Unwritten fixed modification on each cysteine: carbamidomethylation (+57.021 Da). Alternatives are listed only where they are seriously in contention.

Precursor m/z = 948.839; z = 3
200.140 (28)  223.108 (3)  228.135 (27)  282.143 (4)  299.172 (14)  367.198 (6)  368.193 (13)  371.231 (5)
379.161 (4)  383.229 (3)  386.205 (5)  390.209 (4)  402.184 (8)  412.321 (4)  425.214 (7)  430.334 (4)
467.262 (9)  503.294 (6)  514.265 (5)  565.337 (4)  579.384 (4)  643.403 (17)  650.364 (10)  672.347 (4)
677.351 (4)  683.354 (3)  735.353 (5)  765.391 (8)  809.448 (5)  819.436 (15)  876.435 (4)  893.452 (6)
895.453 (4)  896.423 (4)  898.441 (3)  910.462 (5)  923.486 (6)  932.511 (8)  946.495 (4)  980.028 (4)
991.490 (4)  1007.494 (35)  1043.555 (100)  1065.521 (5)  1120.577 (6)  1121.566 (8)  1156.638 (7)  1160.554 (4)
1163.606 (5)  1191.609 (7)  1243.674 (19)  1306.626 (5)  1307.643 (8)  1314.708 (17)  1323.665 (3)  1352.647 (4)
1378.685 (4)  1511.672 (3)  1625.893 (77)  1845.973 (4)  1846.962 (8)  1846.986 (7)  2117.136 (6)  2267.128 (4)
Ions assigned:
200.140	a2
228.135	b2
282.143	b3-NH3
299.172	b3
367.198	y3
368.193	b4-H2O
371.231	internal IASV
383.229	internal PTLA
386.205	b4
402.184	internal CLQ
467.262	b5-H2O
809.448	y7
923.486	y17^2+
946.495	y8
980.028	y18^2+
1043.555	y9
1156.638	y10
1243.674	y11
1314.708	y12
1625.893	y15
1845.973	y17
1846.962	y17 isotope
1846.986	y17 isotope
Top candidate: NIASVCLQIGYPTLASIPHTIIN[Deamidated]GYK
How sure: probable, 95%
Theoretical neutral mass: 2843.4892 Da | Explained intensity: 60% | Backbone bonds with an ion: 13 of 25 | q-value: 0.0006 | Protein's organism: Danio rerio | Measured neutral mass: 2843.495 Da

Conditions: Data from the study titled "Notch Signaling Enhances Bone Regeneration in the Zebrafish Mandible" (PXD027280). The sample was prepared from Danio rerio. Sample conditions: material: regenerating mandible tissue. Protease for the digest: trypsin. Instrument for these spectra: Q Exactive HF. Peaks come from MaxQuant's processed lists, in which most multiply charged fragments are given as 1+.